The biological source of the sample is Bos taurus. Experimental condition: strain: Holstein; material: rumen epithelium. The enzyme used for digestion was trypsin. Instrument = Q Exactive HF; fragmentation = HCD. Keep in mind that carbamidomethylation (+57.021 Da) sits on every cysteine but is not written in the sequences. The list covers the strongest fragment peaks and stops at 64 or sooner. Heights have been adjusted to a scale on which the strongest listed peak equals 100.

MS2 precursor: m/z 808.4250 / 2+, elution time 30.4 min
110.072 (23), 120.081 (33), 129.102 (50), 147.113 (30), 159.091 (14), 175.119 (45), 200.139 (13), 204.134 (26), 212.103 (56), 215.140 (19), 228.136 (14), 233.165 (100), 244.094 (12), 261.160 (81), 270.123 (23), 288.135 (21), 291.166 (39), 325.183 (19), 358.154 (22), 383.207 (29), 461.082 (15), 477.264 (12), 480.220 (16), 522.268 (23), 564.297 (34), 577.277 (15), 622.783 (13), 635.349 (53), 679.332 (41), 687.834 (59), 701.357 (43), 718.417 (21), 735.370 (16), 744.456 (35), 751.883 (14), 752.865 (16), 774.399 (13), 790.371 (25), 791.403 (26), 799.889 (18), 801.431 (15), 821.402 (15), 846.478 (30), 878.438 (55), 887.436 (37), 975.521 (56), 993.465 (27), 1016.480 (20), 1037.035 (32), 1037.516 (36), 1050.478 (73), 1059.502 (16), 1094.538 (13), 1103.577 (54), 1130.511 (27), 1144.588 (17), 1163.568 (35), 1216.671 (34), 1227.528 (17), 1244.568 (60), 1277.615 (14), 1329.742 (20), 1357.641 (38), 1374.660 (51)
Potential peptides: {"LKPNLGN[Deamidated]GADLPSYR": 0.99}
Theoretical neutral mass: 1614.8366 Da; Precursor mass error: -0.7 ppm; Protein: Nuclear migration protein nudC (NUDC, Q17QG2); Protein's organism: Bos taurus; Precursor neutral mass: 1614.835 Da; Residues the ladder does not order: A9-D10, P12-Y14
Ions assigned: 175.119 y(1), 244.094 N[Deamidated]GA internal, 522.268 y(4), 635.349 y(5), 679.332 y(13)-NH3^2, 687.834 y(13)^2, 751.883 y(14)^2, 821.402 y(7), 878.438 y(8), 993.465 y(9), 1050.478 y(10), 1163.568 y(11), 1277.615 y(12), 1357.641 y(13)-NH3, 1374.660 y(13)